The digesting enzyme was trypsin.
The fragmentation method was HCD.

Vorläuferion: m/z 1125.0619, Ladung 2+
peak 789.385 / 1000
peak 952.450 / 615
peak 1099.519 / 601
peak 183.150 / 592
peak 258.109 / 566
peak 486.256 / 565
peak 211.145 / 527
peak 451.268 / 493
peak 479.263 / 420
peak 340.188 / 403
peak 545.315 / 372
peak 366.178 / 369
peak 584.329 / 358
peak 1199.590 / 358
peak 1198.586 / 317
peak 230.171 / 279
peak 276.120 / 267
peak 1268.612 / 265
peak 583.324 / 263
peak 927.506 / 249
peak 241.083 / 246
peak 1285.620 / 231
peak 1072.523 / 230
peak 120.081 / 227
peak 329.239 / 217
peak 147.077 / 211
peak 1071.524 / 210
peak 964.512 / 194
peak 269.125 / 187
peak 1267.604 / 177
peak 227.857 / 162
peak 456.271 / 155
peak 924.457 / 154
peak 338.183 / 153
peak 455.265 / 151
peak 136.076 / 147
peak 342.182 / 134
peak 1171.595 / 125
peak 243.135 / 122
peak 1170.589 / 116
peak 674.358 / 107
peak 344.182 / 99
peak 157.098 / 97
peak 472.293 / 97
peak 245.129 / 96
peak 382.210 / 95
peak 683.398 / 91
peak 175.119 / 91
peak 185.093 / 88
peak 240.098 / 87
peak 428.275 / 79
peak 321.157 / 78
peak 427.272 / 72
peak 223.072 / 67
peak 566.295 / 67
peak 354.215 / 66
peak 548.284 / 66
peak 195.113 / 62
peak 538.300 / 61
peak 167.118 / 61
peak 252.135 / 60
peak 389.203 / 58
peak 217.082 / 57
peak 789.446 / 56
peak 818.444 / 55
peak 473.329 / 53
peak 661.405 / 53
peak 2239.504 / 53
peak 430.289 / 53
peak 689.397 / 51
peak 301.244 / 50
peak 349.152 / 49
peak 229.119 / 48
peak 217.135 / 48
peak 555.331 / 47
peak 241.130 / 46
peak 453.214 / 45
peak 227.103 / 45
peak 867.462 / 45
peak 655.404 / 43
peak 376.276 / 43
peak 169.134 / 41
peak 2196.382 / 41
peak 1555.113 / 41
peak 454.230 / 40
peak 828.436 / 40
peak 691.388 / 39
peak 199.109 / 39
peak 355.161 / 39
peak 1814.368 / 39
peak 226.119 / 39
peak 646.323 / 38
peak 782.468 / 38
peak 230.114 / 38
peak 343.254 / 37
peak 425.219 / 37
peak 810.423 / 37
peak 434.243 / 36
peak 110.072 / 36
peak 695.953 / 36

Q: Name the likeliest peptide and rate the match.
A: (tmt)-VTDEDYFVSPPGNIPLEQ
Match confidence: confident

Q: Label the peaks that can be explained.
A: b5+ = 789.385 | b6+ = 952.450 | b7+ = 1099.519 | y2-H2O+ = 258.109 | y4+ = 486.256 | int PPGNI = 479.263 | int PLE = 340.188 | b3+ = 545.315 | int PPGN = 366.178 | b8+ isotope = 1199.590 | b8+ = 1198.586 | cleaved tag = 230.171 | y2+ = 276.120 | b9-H2O+ isotope = 1268.612 | b9+ = 1285.620 | a7+ isotope = 1072.523 | imm F = 120.081 | b1+ = 329.239 | y1+ = 147.077 | a7+ = 1071.524 | y9+ = 964.512 | int PGN = 269.125 | b9-H2O+ = 1267.604 | a6+ = 924.457 | imm Y = 136.076 | a8+ isotope = 1171.595 | a8+ = 1170.589 | b4+ = 674.358 | int PGNI = 382.210 | int PPG = 252.135 | y3+ = 389.203 | b2+ = 430.289 | a1+ = 301.244 | y8+ = 867.462